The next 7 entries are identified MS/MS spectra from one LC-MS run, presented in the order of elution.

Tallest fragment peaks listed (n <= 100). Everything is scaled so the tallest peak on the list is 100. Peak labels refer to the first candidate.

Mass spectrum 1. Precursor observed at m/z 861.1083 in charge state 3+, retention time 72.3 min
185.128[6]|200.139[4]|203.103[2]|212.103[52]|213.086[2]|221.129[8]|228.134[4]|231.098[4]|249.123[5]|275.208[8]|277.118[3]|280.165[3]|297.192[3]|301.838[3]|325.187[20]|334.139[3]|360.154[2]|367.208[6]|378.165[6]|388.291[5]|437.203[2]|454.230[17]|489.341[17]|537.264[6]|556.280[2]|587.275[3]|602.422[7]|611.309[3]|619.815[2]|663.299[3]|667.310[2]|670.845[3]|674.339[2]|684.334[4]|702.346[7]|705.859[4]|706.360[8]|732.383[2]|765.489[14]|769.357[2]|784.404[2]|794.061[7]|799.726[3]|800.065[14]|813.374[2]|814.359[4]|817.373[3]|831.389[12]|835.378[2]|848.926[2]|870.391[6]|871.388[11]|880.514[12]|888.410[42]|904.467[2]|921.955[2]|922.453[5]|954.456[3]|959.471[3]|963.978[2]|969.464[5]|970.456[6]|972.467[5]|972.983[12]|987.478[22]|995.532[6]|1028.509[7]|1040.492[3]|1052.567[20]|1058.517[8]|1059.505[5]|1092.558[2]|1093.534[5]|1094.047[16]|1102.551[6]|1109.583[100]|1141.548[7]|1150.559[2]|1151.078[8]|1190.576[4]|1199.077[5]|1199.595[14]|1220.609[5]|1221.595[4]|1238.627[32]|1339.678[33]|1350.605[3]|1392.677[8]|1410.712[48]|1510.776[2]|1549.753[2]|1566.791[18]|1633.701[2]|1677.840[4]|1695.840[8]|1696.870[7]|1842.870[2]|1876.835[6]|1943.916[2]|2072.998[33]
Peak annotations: 1109.58 is y10, 212.10 is int(PN), 1410.71 is y13, 1339.68 is y12, 2073.00 is y19, 1238.63 is y11, 1052.57 is y9, 325.19 is int(IPN), 1566.79 is y15, 489.34 is y4, 454.23 is int(PNIE), 765.49 is y6, 880.51 is y7, 1392.68 is y13-H2O, 221.13 is int(TF-CO), 275.21 is y2, 1695.84 is y16, 602.42 is y5, 702.35 is int(PNIETF), 1141.55 is y21-H2O 2+, 185.13 is b2, 995.53 is y8, 378.17 is int(ETF), 1220.61 is y11-H2O, 1093.53 is y20 2+, 972.47 is y18 2+, 388.29 is y3, 1199.08 is y22 2+, 249.12 is int(TF), 1190.58 is y22-NH3 2+, 200.14 is int(NI-CO), 228.13 is int(NI), 1677.84 is y16-H2O, 705.86 is y13 2+, 1221.60 is y11-NH3, 231.10 is int(ET), 334.14 is int(FEG), 611.31 is y11-NH3 2+, 277.12 is int(FE), 799.73 is y22 3+, 213.09 is int(ET-H2O), 203.10 is int(ET-CO), 360.15 is int(ETF-H2O), 963.98 is y18-NH3 2+, 1150.56 is y21 2+, 1549.75 is y15-NH3, 921.96 is y17 2+, 619.82 is y11 2+, 1092.56 is y10-NH3
Peptide: AIPNIETFEGVATEGGDDYITLKK
Estimated confidence: 99%
Error: +2.8 ppm | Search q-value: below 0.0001 | Protein: 26S proteasome regulatory subunit 6B homolog (SMACR_03700, A0A8S9A389) | Protein's organism: Sordaria macrospora

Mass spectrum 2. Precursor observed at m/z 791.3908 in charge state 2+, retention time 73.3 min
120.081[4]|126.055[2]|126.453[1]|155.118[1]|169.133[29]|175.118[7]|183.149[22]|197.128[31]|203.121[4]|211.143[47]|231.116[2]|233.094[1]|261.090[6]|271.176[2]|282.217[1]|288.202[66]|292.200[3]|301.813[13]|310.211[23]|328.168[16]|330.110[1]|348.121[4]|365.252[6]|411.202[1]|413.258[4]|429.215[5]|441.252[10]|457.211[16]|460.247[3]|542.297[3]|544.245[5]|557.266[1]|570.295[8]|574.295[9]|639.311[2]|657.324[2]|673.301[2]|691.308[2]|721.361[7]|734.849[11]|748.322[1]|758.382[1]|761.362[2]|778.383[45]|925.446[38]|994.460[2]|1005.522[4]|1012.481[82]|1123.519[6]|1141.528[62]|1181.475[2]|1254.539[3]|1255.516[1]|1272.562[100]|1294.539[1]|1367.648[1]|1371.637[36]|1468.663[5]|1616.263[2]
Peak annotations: 1272.56 is y11, 1012.48 is y9, 288.20 is y2, 1141.53 is y10, 211.14 is b2, 778.38 is y7, 925.45 is y8, 1371.64 is y12, 197.13 is int(PV), 169.13 is int(PV-CO), 310.21 is b3, 183.15 is a2, 328.17 is int(PVM), 457.21 is int(PVME), 734.85 is y13 2+, 441.25 is b4, 574.30 is y5, 570.30 is b5, 721.36 is y6, 175.12 is y1, 1123.52 is y10-H2O, 261.09 is int(ME), 544.25 is int(PVMES), 203.12 is int(VM-CO), 413.26 is a4, 348.12 is int(MES), 120.08 is immonium F, 1254.54 is y11-H2O, 292.20 is b3-H2O, 542.30 is a5, 460.25 is y4, 657.32 is b6, 994.46 is y9-H2O, 691.31 is int(PVMESF), 639.31 is b6-H2O, 231.12 is int(VM), 761.36 is y7-NH3, 271.18 is y2-NH3, 330.11 is int(MES-H2O), 233.09 is int(ME-CO), 282.22 is a3, 557.27 is y5-NH3
Peptide: LPVMESFGFNGDLR
Estimated confidence: 99%
Error: +0.8 ppm | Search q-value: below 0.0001 | Protein: Elongation factor 2 (SMACR_00852, A0A8S9A7J5) | Protein's organism: Sordaria macrospora

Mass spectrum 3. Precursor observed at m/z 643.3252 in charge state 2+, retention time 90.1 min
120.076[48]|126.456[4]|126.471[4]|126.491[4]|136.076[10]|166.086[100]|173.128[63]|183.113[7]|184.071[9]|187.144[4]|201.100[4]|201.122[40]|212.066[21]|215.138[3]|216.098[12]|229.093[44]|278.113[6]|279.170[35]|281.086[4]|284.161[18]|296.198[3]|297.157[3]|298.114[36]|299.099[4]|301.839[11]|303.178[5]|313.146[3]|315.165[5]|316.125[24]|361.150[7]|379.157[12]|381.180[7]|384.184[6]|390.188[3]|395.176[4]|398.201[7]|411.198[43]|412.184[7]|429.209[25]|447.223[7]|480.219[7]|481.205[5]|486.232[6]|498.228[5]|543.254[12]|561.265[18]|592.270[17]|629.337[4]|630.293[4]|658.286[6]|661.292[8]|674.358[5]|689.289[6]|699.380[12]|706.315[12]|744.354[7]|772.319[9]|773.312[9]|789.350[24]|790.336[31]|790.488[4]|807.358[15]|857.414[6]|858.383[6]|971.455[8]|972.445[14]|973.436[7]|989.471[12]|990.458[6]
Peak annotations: 166.09 is y1, 173.13 is int(SL-CO), 229.09 is b2, 411.20 is b4-H2O, 201.12 is int(SL), 298.11 is b3-H2O, 279.17 is y2, 790.34 is b7-NH3, 429.21 is b4, 316.13 is b3, 789.35 is b7-H2O, 212.07 is b2-NH3, 592.27 is b5, 807.36 is b7, 989.47 is b9-H2O, 706.32 is b6, 216.10 is int(NT), 136.08 is immonium Y, 412.18 is b4-NH3, 183.11 is int(SL-H2O), 689.29 is b6-NH3, 990.46 is b9-NH3, 278.11 is int(YN), 315.17 is int(NSL), 299.10 is b3-NH3, 187.14 is int(TL-CO), 201.10 is a2, 215.14 is int(TL), 297.16 is int(NSL-H2O)
Peptide: NNSLYNTLSIF
Estimated confidence: 99%
Error: +0.6 ppm | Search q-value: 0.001 | Protein: phosphoserine transaminase (SMACR_04494, A0A8S9A163) | Protein's organism: Sordaria macrospora

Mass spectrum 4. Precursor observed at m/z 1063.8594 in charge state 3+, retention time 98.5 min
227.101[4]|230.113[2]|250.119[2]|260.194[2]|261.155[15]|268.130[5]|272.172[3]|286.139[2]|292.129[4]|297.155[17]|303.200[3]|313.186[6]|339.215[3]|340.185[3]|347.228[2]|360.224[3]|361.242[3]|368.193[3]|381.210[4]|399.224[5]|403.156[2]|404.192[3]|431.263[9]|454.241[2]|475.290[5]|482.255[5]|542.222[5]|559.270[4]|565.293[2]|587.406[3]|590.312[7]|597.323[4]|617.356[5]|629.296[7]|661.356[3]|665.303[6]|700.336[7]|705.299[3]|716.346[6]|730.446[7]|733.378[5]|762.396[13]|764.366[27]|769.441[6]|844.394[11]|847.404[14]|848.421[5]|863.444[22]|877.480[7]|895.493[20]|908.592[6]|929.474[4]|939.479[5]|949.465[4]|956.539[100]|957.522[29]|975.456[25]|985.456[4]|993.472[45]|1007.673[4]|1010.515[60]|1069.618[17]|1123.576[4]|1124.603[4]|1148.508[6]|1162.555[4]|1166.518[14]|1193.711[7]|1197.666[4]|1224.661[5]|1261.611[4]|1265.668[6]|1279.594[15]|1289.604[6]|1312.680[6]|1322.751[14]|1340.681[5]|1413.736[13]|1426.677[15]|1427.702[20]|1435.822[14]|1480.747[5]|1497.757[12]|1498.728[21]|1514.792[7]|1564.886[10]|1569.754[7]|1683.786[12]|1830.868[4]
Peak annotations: 1010.52 is y9, 993.47 is b8, 764.37 is b6, 975.46 is b8-H2O, 863.44 is y8, 895.49 is b8-H3PO4, 297.16 is int(QPA), 1426.68 is y13, 847.40 is b7-H2O, 762.40 is y7, 1497.76 is y14, 590.31 is y5, 665.30 is b5, 1289.60 is b11, 475.29 is y4, 1224.66 is y11, 661.36 is y6, 339.22 is b3-H3PO4, 368.19 is int(PAQA), 404.19 is int(AFNA), 347.23 is y3, 230.11 is int(AAS), 454.24 is b4-H3PO4, 260.19 is y2
Peptide: RLS[Phospho]DLVTQPAQAFNAASDTIFTTADQSLK
Estimated confidence: 95%
Error: +5.4 ppm | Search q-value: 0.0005 | Protein: VPS9 domain-containing protein (SMACR_02200, A0A8S8ZMQ9) | Protein's organism: Sordaria macrospora

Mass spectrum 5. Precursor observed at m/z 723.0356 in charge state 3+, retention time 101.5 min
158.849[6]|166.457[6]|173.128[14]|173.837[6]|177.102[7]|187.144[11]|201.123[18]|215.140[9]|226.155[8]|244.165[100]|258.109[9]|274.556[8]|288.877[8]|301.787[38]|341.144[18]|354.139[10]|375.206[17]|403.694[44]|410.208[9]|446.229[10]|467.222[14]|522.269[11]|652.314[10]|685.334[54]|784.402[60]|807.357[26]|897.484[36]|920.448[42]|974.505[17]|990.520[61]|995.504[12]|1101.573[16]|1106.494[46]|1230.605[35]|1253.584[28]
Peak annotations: 244.17 is y2, 784.40 is y6, 685.33 is y5, 1106.49 is b11-NH3, 403.69 is b8-H2O 2+, 920.45 is b9-NH3, 897.48 is y7, 1230.61 is y10, 1253.58 is b12-NH3, 807.36 is b8-NH3, 341.14 is b4-NH3, 375.21 is y3, 1101.57 is y9, 467.22 is int(LTHD), 522.27 is y4, 354.14 is int(THD), 410.21 is int(VYF), 226.16 is y2-H2O
Peptide: QSAALTHDIEGFLVYFMPK
Estimated confidence: 90%
Error: +1.4 ppm | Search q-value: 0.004 | Protein: Methyltransferase (SMACR_09737, A0A8S8ZEK7) | Protein's organism: Sordaria macrospora

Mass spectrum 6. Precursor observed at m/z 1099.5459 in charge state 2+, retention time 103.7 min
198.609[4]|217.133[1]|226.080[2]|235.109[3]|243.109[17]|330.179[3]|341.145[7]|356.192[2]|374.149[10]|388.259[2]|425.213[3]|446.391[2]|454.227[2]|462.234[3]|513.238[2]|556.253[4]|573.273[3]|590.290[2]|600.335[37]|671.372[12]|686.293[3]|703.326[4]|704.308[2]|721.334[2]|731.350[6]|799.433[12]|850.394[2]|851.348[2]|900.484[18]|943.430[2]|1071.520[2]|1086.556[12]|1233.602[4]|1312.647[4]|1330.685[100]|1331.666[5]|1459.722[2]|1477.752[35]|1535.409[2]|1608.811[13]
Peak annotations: 1330.69 is y12, 600.34 is y5, 1477.75 is y13, 900.48 is y9, 243.11 is int(NQ), 1608.81 is y14, 799.43 is y8, 1086.56 is y10, 671.37 is y6, 374.15 is int(NQM), 341.15 is int(PDQ), 703.33 is b6-H2O, 330.18 is b3-H2O, 235.11 is b2, 462.23 is b4, 573.27 is b5-NH3, 704.31 is b6-NH3, 1459.72 is y13-H2O, 388.26 is y3, 850.39 is b7-H2O, 721.33 is b6, 590.29 is b5, 454.23 is int(PDQL), 356.19 is int(INQ)
Peptide: FSINQMFPFWTGAAPDQLK
Estimated confidence: 99%
Error: +4.8 ppm | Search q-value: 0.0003 | Protein: Trehalase (SMACR_00220, A0A8S9A3Y8) | Protein's organism: Sordaria macrospora

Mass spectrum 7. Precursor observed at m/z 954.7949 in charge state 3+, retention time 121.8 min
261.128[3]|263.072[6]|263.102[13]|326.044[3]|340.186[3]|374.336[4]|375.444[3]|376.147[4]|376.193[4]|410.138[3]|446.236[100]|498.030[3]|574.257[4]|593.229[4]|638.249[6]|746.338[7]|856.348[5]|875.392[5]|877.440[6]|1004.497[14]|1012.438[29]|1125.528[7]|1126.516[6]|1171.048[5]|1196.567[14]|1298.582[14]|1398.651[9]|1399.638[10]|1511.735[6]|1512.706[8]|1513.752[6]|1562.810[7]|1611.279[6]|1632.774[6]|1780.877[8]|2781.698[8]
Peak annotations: 446.24 is y4, 1012.44 is y9, 1196.57 is y11, 263.10 is b2, 1398.65 is y13, 746.34 is y7, 1125.53 is y10, 1511.74 is y14, 263.07 is int(M[Oxidation]D), 638.25 is b5, 856.35 is b7, 875.39 is y8, 376.19 is b3, 340.19 is int(PLE), 410.14 is int(M[Oxidation]DF), 261.13 is int(LM[Oxidation])
Peptide: FN[Deamidated]LM[Oxidation]DFAGPLEVLTTALHEANDPSSR
Estimated confidence: 85%
Also possible: none of these (15%)
Error: +3.0 ppm | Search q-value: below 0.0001 | Protein: DJ-1/PfpI domain-containing protein (SMACR_00892, A0A8S8ZPG9) | Protein's organism: Sordaria macrospora

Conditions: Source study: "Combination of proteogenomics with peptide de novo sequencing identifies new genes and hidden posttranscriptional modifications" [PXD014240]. The analysed material came from Sordaria macrospora. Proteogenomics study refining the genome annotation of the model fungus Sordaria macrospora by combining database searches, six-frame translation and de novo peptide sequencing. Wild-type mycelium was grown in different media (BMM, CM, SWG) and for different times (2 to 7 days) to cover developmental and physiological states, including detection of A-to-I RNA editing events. Sample conditions: strain: R19027 (wild type); genotype: wild type; genome: PRJNA391581; material: mycelium; time: 7 days; medium: BMM liquid medium; method: trypsin digestion, pH 8. Cleaved with trypsin.